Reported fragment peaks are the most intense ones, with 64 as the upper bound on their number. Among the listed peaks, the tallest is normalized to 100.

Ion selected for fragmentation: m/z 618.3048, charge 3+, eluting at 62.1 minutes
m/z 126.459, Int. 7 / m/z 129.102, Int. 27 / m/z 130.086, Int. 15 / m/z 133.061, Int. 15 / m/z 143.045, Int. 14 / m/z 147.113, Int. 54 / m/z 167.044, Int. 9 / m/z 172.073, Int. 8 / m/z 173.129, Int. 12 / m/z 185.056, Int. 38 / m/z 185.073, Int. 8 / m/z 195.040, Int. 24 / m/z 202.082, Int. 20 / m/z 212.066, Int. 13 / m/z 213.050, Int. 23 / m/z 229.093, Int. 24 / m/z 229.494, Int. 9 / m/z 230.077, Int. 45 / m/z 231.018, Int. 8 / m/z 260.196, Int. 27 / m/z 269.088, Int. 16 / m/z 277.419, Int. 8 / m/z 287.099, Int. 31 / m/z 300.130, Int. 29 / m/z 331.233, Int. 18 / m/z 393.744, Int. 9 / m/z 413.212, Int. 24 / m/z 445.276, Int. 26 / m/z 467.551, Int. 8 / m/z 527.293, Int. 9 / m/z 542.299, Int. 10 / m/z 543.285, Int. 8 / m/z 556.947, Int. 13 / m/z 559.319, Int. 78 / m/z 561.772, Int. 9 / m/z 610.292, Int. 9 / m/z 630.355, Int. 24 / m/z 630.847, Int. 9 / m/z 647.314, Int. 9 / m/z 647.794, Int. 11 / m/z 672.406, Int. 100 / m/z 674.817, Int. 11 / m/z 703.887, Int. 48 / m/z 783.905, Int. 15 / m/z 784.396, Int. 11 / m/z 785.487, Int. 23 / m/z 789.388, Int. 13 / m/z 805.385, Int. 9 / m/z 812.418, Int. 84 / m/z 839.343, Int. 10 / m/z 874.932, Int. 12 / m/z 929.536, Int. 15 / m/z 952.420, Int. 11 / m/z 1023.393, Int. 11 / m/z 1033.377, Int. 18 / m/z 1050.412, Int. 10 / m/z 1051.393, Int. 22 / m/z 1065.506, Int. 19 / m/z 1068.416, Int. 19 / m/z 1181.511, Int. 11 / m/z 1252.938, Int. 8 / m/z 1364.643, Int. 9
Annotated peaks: y(1)-H2O = 129.102 | y(1)-NH3 = 130.086 | y(1) = 147.113 | internal NG = 172.073 | a(2) = 202.082 | b(2)-H2O = 212.066 | b(2)-NH3 = 213.050 | internal NN = 229.093 | b(2) = 230.077 | y(2) = 260.196 | b(3)-H2O = 269.088 | b(3) = 287.099 | internal NNA = 300.130 | y(3) = 331.233 | internal LNNA = 413.212 | y(4) = 445.276 | y(5) = 559.319 | y(12) 2+ = 630.355 | b(12) 2+ = 647.794 | y(6) = 672.406 | y(13) 2+ = 703.887 | y(14) 2+ = 783.905 | y(7) = 785.487 | y(15) 2+ = 812.418 | y(9) = 929.536 | b(10)-H2O = 1050.412 | b(10)-NH3 = 1051.393 | b(10) = 1068.416
ID: DNGC(cam)FRSSGSLLNNAIK (confidence 0.99)
Chemical formula: C76H125N25O27S
Calculated mass: 1851.8897 Da
Precursor error: +1.5 ppm
Bond coverage: 12 of 16
Precursor neutral mass: 1851.893 Da

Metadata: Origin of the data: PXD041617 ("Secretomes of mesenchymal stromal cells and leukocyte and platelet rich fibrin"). The biological material was derived from Homo sapiens. Experimental condition: material: L-PRF conditioned medium; extract: conditioned medium, 3 kDa ultrafiltration. Enzyme used for proteolysis: trypsin. Spectra from LTQ Orbitrap Elite, fragmentation method HCD.